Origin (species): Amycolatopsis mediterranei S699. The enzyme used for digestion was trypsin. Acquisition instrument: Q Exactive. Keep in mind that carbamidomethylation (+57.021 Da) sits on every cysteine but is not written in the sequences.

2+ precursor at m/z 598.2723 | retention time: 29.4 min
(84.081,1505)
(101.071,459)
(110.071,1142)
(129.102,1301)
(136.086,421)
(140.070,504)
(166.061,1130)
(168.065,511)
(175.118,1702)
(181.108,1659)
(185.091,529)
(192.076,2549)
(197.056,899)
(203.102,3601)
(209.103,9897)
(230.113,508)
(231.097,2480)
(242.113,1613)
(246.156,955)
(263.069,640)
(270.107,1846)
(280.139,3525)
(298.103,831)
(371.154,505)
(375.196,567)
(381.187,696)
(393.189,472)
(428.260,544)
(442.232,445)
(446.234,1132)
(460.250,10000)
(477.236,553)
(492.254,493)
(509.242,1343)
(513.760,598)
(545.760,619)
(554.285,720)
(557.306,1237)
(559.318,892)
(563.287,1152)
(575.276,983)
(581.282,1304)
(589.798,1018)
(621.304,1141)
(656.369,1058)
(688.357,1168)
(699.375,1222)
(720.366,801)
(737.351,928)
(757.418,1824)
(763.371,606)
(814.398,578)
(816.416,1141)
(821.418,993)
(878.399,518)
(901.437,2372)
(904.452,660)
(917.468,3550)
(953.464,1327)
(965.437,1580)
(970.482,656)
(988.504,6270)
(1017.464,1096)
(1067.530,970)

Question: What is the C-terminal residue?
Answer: Arginine, symbol R.

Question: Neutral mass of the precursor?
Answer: 1194.530 Da, the result of (m/z minus 1.00728) times 2.

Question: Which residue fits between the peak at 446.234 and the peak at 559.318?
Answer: Delta = 113.084; match: leucine or isoleucine (L/I) (residue mass 113.084).

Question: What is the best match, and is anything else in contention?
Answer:
* TESDGM[Oxidation]LAEAR	0.90

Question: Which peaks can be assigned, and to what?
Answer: [(175.118, "y1"), (203.102, "a2"), (231.097, "b2"), (246.156, "y2"), (375.196, "y3"), (446.234, "y4"), (559.318, "y5"), (699.375, "y7-CH4SO"), (763.371, "y7"), (814.398, "y8-CH4SO"), (878.399, "y8"), (901.437, "y9-CH4SO"), (965.437, "y9")]
Likely co-fragmented peptide: AHATQIDPTSR [z=2] - b2 209.103, b3 280.139, b4 381.187, y4 460.250, b5 509.242, y5 575.276, y6 688.357, b7 737.351, y7 816.416, y8 917.468, y9 988.504